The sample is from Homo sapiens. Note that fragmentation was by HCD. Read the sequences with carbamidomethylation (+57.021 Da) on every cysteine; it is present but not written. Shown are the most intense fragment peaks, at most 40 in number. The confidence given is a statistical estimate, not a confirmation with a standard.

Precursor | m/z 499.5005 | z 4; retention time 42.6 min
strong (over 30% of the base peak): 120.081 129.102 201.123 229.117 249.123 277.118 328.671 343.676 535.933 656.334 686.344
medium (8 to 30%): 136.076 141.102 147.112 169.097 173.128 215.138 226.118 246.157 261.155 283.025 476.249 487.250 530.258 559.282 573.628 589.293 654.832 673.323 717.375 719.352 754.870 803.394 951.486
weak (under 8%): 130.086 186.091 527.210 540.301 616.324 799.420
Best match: FELPAENDKPHDVEINK - almost certain
Calculated mass: 1993.9745 Da | Error: -0.8 ppm | Bond coverage: 9 of 16 | Organism: Homo sapiens | Neutral mass: 1993.973 Da
Identified fragments:
  120.081 Imm-F
  129.102 y1-H2O+
  130.086 y1-NH3+
  141.102 internal PA-CO
  147.112 y1+
  169.097 internal PA
  201.123 internal VE-CO
  229.117 internal VE
  249.123 a2+
  261.155 y2+
  277.118 b2+
  476.249 y8++
  487.250 b4+
  527.210 internal PAEND
  535.933 y14+++
  573.628 y15+++
  589.293 y10-NH3++
  654.832 y11++
  717.375 y6+
  719.352 y12++
  754.870 y13++
  803.394 y14++
  951.486 y8+